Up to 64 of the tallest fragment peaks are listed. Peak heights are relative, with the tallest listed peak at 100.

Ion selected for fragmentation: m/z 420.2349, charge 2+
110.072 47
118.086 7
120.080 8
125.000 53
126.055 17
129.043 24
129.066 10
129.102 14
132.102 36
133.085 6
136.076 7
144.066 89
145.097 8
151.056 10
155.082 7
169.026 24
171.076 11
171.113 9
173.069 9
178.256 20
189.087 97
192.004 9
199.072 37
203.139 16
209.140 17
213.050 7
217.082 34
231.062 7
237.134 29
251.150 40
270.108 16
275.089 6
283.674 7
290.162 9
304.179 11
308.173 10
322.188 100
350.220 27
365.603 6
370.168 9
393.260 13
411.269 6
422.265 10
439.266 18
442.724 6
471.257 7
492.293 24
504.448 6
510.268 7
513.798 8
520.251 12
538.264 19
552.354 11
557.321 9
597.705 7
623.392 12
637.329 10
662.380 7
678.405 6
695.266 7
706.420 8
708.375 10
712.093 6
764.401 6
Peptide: DTALHVAL (near certain)
Modified residues: none
Monoisotopic mass: 838.4549 Da
Explained intensity: 46%
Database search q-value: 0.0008
Protein: E3 ubiquitin-protein ligase MIB2 (MIB2, Q96AX9)
Measured neutral mass: 838.455 Da
Ions assigned:
110.072 47 imm H
118.086 7 ?
120.080 8 ?
125.000 53 ?
126.055 17 ?
129.043 24 ?
129.066 10 ?
129.102 14 ?
132.102 36 y1
133.085 6 ?
136.076 7 ?
144.066 89 ?
145.097 8 ?
151.056 10 ?
155.082 7 ?
169.026 24 ?
171.076 11 ?
171.113 9 ?
173.069 9 ?
178.256 20 ?
189.087 97 a2
192.004 9 ?
199.072 37 b2-H2O
203.139 16 y2
209.140 17 ?
213.050 7 ?
217.082 34 b2
231.062 7 ?
237.134 29 ?
251.150 40 ?
270.108 16 b3-H2O
275.089 6 ?
283.674 7 ?
290.162 9 ?
304.179 11 ?
308.173 10 internal HVA
322.188 100 internal ALH
350.220 27 internal LHV
365.603 6 ?
370.168 9 ?
393.260 13 ?
411.269 6 ?
422.265 10 ?
439.266 18 y4
442.724 6 ?
471.257 7 ?
492.293 24 ?
504.448 6 ?
510.268 7 a5
513.798 8 ?
520.251 12 b5-H2O
538.264 19 b5
552.354 11 y5
557.321 9 ?
597.705 7 ?
623.392 12 y6
637.329 10 b6
662.380 7 ?
678.405 6 ?
695.266 7 ?
706.420 8 y7-H2O
708.375 10 b7
712.093 6 ?
764.401 6 ?

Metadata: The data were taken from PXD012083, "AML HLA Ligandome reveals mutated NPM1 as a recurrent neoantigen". Species of origin: Homo sapiens. Experimental condition: clinical group: acute myeloid leukemia; extract: HLA-bound peptides (immunoprecipitation). The spectra come from peptides that were not subjected to protease digestion. Fragmentation | HCD.